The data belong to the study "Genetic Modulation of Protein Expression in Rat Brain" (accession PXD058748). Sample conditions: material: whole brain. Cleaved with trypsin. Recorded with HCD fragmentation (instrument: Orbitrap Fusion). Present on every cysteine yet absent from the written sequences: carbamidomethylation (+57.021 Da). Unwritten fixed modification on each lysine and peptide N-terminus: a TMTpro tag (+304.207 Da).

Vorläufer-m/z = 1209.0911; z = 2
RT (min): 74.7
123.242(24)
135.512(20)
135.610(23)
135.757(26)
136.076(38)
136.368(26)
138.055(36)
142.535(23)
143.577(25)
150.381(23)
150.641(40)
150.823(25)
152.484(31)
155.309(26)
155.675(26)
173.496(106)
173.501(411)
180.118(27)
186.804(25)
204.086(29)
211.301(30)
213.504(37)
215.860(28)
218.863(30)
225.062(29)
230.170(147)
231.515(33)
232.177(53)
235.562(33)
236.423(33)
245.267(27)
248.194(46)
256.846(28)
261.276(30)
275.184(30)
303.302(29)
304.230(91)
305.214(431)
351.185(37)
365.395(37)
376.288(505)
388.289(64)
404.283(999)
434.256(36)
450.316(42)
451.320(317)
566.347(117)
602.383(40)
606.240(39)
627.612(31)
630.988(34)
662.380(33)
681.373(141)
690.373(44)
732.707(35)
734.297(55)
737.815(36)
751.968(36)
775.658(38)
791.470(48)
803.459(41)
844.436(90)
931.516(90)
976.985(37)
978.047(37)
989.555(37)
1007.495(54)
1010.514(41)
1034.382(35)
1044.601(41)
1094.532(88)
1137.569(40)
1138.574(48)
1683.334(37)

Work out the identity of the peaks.
  451.320 y1+ +K
  566.347 y2+ +D
  681.373 y3+ +D
  844.436 y4+ +Y
  1007.495 y5+ +Y
  1094.532 y6+ +S
  404.283 b1+ +V
  602.383 b3+ +PT
  1137.569 b7+
  376.288 a1+
  606.240 int. PTYED
  734.297 int. PTYEDQ
  136.076 Imm-Y
  305.214 tag ion
  1138.574 b7+ M+1

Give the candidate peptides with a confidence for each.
{"VPTYEDQWSYYDDK": 0.99}

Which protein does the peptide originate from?
Tight junction protein ZO-1 (Tjp1, A0A0G2K2P5), residues 1084 to 1097.